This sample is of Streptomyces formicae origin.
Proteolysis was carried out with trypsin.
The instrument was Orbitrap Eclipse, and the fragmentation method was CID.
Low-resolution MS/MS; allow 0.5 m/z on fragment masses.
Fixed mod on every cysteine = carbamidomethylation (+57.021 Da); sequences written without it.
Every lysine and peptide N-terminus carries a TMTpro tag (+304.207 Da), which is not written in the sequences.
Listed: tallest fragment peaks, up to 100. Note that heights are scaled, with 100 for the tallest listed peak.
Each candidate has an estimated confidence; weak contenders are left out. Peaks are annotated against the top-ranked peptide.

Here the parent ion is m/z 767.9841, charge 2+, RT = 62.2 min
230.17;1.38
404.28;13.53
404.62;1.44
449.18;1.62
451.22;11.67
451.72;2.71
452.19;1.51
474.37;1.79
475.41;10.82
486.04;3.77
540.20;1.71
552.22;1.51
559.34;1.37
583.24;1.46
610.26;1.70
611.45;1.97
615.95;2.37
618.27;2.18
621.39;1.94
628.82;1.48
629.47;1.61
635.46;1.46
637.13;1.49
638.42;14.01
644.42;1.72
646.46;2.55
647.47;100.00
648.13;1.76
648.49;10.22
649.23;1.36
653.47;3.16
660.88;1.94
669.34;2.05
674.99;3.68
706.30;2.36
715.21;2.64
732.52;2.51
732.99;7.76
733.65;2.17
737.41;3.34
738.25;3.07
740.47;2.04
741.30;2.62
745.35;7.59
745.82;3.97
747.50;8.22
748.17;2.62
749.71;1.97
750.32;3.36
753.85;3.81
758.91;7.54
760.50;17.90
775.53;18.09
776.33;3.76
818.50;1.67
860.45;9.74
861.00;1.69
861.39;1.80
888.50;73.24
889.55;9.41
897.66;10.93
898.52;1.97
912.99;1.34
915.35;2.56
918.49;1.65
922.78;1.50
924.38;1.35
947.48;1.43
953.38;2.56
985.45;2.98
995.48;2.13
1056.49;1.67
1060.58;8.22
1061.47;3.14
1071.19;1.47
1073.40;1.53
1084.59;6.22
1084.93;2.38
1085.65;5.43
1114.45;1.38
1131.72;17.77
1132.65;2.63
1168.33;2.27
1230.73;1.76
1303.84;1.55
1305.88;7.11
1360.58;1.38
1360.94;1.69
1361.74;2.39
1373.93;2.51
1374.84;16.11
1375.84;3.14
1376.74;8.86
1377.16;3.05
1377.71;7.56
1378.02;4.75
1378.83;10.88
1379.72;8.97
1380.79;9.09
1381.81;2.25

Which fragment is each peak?
404.28	b1+
451.22	y1+
475.41	b2+
638.42	b3+
647.47	y3+
747.50	a4+
760.50	y4+
775.53	b4+
776.33	b4+ 13C
888.50	b5+
889.55	b5+ 13C
897.66	y5+
898.52	y5+ 13C
985.45	b6+
1060.58	y6+
1061.47	y6+ 13C
1084.59	b7+
1131.72	y7+
1132.65	y7+ 13C

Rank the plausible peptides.
VAYHLPVK
Probability: 0.99

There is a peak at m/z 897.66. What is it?
m/z 897.66 is y5+: the last 5 residues (HLPVK), charge 1+.

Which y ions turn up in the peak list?
y1, y3, y4, y5, y6 and y7.

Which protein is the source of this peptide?
Transcriptional regulator, GntR family (KY5_5188, A0A291QFB4), residues 244 to 251.